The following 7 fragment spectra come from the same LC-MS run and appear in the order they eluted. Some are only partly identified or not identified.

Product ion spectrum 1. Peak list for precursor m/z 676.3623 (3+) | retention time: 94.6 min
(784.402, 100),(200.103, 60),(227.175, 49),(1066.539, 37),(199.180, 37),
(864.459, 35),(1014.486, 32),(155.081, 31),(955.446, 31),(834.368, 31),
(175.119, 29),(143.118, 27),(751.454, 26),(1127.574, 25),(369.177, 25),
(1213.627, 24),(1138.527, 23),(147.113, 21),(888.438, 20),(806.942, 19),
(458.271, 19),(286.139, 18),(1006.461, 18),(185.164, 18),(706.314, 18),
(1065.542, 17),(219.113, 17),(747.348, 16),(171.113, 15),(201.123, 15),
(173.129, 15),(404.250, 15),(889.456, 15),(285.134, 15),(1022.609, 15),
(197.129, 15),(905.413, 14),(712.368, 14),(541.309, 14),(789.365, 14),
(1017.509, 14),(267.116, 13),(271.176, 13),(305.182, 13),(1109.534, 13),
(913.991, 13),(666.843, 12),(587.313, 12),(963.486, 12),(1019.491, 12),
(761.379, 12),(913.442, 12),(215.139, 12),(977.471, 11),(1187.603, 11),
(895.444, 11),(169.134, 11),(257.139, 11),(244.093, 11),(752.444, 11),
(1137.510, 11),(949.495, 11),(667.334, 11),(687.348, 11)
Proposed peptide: GAAVDFTARN[Deamidated]GITPLHVASK with an M+1 precursor [moderate, 80%]
Measured neutral mass: 2026.065 Da (M+1 peak)
Peak identities: 147.11 is y1, 305.18 is y3, 404.25 is y4, 541.31 is y5, 806.94 is y15^2, 864.46 is y16^2, 913.99 is y17^2, 200.10 is b3, 889.46 is b9

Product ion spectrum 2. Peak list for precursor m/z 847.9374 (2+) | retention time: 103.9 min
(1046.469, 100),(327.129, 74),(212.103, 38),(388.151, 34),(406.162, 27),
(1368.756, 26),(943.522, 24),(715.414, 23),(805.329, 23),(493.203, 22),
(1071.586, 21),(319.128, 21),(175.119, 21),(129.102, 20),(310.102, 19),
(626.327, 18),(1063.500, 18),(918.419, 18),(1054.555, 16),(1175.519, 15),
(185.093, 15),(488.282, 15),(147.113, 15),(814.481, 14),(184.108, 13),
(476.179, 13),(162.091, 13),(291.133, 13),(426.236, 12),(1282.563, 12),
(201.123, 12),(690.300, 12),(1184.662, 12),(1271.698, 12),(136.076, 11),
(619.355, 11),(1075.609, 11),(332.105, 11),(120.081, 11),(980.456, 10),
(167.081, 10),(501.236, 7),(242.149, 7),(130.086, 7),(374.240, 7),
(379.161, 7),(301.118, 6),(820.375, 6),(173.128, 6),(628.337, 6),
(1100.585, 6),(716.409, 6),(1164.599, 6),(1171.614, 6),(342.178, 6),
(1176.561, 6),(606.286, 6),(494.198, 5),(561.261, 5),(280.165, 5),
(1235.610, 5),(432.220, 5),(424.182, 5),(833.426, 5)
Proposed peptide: [Delta:H(2)C(2)]-ANDPSLQEVNLNNIK [strong, 85%]
Mass error: -1.9 ppm
Explained intensity: 43%
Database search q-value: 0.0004
Measured neutral mass: 1693.860 Da
Peak identities: 147.11 is y1, 374.24 is y3, 488.28 is y4, 715.41 is y6, 814.48 is y7, 943.52 is y8, 1071.59 is y9, 1184.66 is y10, 1271.70 is y11, 1368.76 is y12, 212.10 is b2, 327.13 is b3, 424.18 is b4, 980.46 is b9, 129.10 is y1-18, 130.09 is y1-17, 1054.56 is y9-17, 310.10 is b3-17, 493.20 is b5-18, 606.29 is b6-18, 184.11 is a2, 342.18 is internal-NLN, 426.24 is internal-PSLQ

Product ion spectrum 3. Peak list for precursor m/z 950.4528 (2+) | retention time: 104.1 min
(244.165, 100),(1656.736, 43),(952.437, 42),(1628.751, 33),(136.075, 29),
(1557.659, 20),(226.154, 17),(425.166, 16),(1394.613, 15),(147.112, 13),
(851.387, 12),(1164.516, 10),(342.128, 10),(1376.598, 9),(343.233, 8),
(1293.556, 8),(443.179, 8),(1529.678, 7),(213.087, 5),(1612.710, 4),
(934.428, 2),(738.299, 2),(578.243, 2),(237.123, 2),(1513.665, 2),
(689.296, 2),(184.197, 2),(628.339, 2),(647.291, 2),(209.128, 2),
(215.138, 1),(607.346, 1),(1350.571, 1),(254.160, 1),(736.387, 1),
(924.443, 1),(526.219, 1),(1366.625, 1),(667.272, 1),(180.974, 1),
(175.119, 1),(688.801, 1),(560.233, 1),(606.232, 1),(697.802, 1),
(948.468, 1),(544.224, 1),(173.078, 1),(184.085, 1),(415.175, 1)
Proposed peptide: no confident match
Measured neutral mass: 1898.891 Da

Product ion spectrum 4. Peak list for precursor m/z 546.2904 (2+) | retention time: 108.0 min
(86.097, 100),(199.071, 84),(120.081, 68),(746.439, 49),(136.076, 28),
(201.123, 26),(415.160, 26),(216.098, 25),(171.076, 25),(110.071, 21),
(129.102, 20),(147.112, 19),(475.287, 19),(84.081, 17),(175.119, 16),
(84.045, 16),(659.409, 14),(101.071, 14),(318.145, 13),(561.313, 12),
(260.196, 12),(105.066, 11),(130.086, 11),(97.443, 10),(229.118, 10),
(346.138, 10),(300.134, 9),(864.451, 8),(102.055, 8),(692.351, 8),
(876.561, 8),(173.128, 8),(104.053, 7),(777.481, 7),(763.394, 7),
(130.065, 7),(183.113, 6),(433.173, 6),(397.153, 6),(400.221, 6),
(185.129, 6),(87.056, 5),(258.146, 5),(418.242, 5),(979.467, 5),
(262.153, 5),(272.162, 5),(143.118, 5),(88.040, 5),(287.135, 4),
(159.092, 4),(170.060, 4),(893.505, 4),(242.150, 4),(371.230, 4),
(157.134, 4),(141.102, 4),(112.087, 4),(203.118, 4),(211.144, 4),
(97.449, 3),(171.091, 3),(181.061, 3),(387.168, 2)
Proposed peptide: [Delta:H(2)C(2)]-DGFSLASQLK [strong, 85%]
Mass error: +0.3 ppm
Explained intensity: 72%
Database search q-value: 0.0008
Measured neutral mass: 1090.566 Da
Peak identities: 147.11 is y1, 260.20 is y2, 475.29 is y4, 659.41 is y6, 746.44 is y7, 893.51 is y8, 199.07 is b2, 346.14 is b3, 433.17 is b4, 129.10 is y1-18, 130.09 is y1-17, 371.23 is y3-17, 181.06 is b2-18, 415.16 is b4-18, 171.08 is a2, 318.15 is a3, 157.13 is internal-LA-28, 173.13 is internal-SL-28, 183.11 is internal-SL-18, 185.13 is internal-LA, 201.12 is internal-SL, 216.10 is internal-SQ, 242.15 is internal-QL, 272.16 is internal-SLA, 287.14 is internal-ASQ, 400.22 is internal-LASQ, 84.05 is Imm-Q-17, 84.08 is Imm-K-17, 86.10 is Imm-L/I, 88.04 is Imm-D, 101.07 is Imm-Q, 120.08 is Imm-F

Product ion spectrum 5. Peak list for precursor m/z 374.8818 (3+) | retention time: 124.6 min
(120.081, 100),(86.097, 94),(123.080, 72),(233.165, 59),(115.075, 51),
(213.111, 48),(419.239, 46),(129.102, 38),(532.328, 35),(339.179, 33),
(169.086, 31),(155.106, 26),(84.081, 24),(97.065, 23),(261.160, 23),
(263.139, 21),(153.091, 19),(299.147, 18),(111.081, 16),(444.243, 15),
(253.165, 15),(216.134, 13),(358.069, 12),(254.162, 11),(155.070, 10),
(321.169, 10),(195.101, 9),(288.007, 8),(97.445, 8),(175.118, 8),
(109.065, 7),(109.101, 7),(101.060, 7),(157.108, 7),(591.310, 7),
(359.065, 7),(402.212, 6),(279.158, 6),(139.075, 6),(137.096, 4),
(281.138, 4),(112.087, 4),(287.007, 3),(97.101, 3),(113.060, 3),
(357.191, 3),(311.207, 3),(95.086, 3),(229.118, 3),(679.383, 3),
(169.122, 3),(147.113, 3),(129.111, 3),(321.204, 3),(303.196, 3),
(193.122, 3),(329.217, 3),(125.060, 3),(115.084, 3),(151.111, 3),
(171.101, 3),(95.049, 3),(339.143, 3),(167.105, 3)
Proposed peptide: SKLDFLRPF [very strong, 99%]
Mass error: +0.2 ppm
Explained intensity: 36%
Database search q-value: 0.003
Measured neutral mass: 1121.624 Da
Peak identities: 263.14 is y2, 419.24 is y3, 532.33 is y4, 679.38 is y5, 216.13 is b2, 329.22 is b3, 444.24 is b4, 591.31 is b5, 402.21 is y3-17, 311.21 is b3-18, 84.08 is Imm-K-17, 86.10 is Imm-L/I, 112.09 is Imm-R-17, 120.08 is Imm-F

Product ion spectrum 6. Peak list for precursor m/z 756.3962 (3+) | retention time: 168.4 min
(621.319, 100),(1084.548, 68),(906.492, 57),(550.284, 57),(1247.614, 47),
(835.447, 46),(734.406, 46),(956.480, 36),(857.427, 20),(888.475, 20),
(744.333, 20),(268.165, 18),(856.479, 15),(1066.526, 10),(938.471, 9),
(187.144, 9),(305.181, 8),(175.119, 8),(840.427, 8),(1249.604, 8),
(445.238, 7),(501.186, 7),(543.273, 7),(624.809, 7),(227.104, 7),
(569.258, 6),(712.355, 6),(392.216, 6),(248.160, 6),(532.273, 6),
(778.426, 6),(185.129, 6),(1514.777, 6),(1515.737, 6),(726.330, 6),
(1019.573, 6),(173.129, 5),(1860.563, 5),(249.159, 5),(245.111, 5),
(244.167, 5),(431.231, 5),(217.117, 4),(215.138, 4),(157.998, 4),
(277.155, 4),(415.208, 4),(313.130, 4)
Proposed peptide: [Carbamyl]-TTSFQHLVQYLATIAGTSGTK [moderate, 80%]
Measured neutral mass: 2266.167 Da
Peak identities: 248.16 is y2, 305.18 is y3, 392.22 is y4, 550.28 is y6, 621.32 is y7, 734.41 is y8, 835.45 is y9, 906.49 is y10, 1019.57 is y11, 543.27 is b9^2, 624.81 is b10^2, 938.47 is b17^2, 532.27 is y6-18, 888.48 is y10-18, 445.24 is y10-17^2, 1515.74 is b13-18, 185.13 is internal-LA, 187.14 is internal-TI-28, 215.14 is internal-TI, 249.16 is internal-YL-28, 277.16 is internal-YL

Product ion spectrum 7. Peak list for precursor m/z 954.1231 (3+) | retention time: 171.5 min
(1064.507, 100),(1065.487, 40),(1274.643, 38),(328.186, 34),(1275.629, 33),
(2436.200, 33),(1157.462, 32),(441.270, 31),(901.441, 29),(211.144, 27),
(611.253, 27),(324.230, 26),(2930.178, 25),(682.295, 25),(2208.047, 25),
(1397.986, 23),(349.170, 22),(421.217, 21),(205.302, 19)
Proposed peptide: KGEWSEALYPLLTTLTDC[Carbamidomethyl]VAMMSDK with an M+1 precursor [strong, 90%]
Explained intensity: 54%
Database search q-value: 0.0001
Measured neutral mass: 2859.347 Da (M+1 peak)
Peak identities: 349.17 is y3, 611.25 is y5, 682.30 is y6, 1157.46 is y10, 901.44 is b8, 1064.51 is b9, 1274.64 is b11, 211.14 is internal-PL, 324.23 is internal-PLL

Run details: Sample species: Mus musculus. Sample conditions: material: whole brain lysate immunoprecipitate; treatment: anti-Gαo IP, GDP; dose: 100 µM nucleotide; extract: gel plug in-gel tryptic digest. Proteolytic enzyme: trypsin. The instrument was Q Exactive Plus, and the fragmentation method was HCD.